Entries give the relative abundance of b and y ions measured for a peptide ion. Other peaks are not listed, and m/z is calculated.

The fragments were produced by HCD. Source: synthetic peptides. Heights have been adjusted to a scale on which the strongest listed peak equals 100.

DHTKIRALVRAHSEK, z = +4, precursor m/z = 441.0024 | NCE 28
{147.1128, 15} (y1)
{253.0931, 38} (b2)
{469.9563, 15} (y12+++)
{503.6389, 100} (y13+++)
{538.9656, 54} (b14+++)

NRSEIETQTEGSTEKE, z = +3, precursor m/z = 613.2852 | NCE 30
{148.0604, 13} (y1)
{203.1026, 10} (y3++)
{271.1513, 5} (b2)
{276.1554, 29} (y2)
{365.1799, 9} (b6++)
{405.1980, 9} (y3)
{415.7038, 19} (b7++)
{440.6984, 6} (y8++)
{479.7331, 5} (b8++)
{487.2259, 43} (b4)
{506.2457, 11} (y4)
{530.2569, 16} (b9++)
{555.2515, 5} (y10++)
{593.2777, 13} (y5)
{600.3100, 69} (b5)
{650.2991, 69} (y6)
{729.3526, 100} (b6)
{779.3417, 40} (y7)
{830.4003, 33} (b7)
{880.3894, 72} (y8)
{958.4589, 24} (b8)
{1008.4480, 9} (y9)
{1059.5065, 5} (b9)
{1109.4957, 9} (y10)
{1188.5491, 2} (b10)

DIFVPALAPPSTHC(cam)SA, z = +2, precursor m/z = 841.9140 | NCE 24
{229.1183, 15} (b2)
{376.1867, 100} (b3)
{475.2551, 38} (b4)
{572.3079, 2} (b5)
{604.7900, 67} (y12++)
{643.3450, 3} (b6)
{654.3243, 9} (y13++)
{727.8585, 2} (y14++)
{756.4291, 7} (b7)
{759.3090, 3} (y7)
{827.4662, 20} (b8)
{856.3618, 86} (y8)
{927.3989, 22} (y9)
{1040.4829, 4} (y10)
{1111.5200, 3} (y11)
{1208.5729, 89} (y12)
{1307.6412, 2} (y13)

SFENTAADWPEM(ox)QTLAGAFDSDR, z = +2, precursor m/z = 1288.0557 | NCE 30
{175.1190, 30} (y1)
{235.1077, 19} (b2)
{290.1459, 7} (y2)
{364.1503, 10} (b3)
{377.1779, 49} (y3)
{478.1932, 7} (b4)
{492.2049, 30} (y4)
{579.2409, 20} (b5)
{639.2733, 33} (y5)
{710.3104, 26} (y6)
{767.3318, 100} (y7)
{777.3486, 7} (y14++)
{836.3421, 11} (b8)
{838.3690, 86} (y8)
{870.3883, 10} (y15++)
{951.4531, 35} (y9)
{1022.4214, 7} (b9)
{1052.5007, 27} (y10)
{1180.5593, 9} (y11)
{1553.6901, 73} (y14)
{1739.7694, 8} (y15)

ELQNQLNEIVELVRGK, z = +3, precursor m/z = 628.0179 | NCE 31
{147.1128, 2} (y1)
{204.1343, 6} (y2)
{243.1339, 12} (b2)
{286.6976, 2} (y5++)
{351.2189, 6} (y6++)
{360.2354, 20} (y3)
{371.1925, 2} (b3)
{400.7531, 13} (y7++)
{457.2951, 6} (y8++)
{459.3038, 22} (y4)
{485.2354, 7} (b4)
{521.8164, 9} (y9++)
{572.3879, 35} (y5)
{578.8379, 39} (y10++)
{613.2940, 3} (b5)
{635.3799, 54} (y11++)
{699.4092, 21} (y12++)
{701.4304, 83} (y6)
{726.3781, 2} (b6)
{756.4307, 72} (y13++)
{800.4988, 100} (y7)
{820.4600, 33} (y14++)
{840.4210, 6} (b7)
{913.5829, 36} (y8)
{969.4636, 10} (b8)
{1042.6255, 19} (y9)
{1156.6685, 32} (y10)
{1269.7526, 14} (y11)

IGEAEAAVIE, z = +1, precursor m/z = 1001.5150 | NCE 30
{148.0604, 3} (y1)
{171.1128, 8} (b2)
{261.1445, 15} (y2)
{300.1554, 27} (b3)
{371.1925, 56} (b4)
{500.2351, 23} (b5)
{571.2722, 46} (b6)
{642.3093, 100} (b7)
{741.3777, 53} (b8)
{854.4618, 6} (b9)